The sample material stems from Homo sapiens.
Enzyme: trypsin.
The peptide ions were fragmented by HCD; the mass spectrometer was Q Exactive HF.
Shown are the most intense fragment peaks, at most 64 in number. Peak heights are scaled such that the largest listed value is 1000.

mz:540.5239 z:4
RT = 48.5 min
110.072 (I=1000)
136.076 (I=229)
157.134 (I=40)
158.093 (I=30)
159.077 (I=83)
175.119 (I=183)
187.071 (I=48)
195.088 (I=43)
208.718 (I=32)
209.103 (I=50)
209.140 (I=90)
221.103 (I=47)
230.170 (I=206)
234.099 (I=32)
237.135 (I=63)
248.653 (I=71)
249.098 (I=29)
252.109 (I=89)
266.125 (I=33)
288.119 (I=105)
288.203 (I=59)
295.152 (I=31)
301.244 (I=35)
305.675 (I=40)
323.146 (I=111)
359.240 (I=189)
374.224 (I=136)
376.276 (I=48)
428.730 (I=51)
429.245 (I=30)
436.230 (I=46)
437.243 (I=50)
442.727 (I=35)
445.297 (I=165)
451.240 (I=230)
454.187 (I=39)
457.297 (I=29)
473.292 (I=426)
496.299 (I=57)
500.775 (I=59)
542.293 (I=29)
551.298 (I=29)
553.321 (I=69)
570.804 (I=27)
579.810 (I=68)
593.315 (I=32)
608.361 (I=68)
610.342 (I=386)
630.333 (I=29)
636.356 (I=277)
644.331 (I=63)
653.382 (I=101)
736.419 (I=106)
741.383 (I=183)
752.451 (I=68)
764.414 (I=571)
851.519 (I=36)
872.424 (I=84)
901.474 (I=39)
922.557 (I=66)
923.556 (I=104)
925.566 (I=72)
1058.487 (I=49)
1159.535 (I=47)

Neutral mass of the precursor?
The m/z less the proton mass (1.00728), all multiplied by 4, is 2158.066 Da.

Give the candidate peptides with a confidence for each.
{"(tmt)-SGVYQHVTGEMMGGHAIR": "99%"}

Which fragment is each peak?
ion	m/z
y1	175.12
y2	288.20
y3	359.24
y4	496.30
y4 2+	248.65
y5	553.32
y6	610.34
y6 2+	305.68
y7	741.38
y8	872.42
y10	1058.49
y11	1159.54
b2	374.22
b3	473.29
b4	636.36
b5	764.41
b6	901.47
b6 2+	451.24
b7 2+	500.78
b8 2+	551.30
b9 2+	579.81
b10 2+	644.33
y1-NH3	158.09
y6-NH3	593.32
b6-NH3 2+	442.73
b8-H2O 2+	542.29
b9-H2O 2+	570.80
a3	445.30
a4	608.36
a5	736.42
internal TG	159.08
internal GE	187.07
internal GH	195.09
internal HA	209.10
internal HV-CO	209.14
internal HV	237.14
internal GGH	252.11
internal QH	266.13
internal TGE	288.12
internal GGHA	323.15
immonium H	110.07
immonium Y	136.08
cleaved tag	230.17

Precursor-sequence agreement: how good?
Computed m/z 540.5226, giving +2.3 ppm error.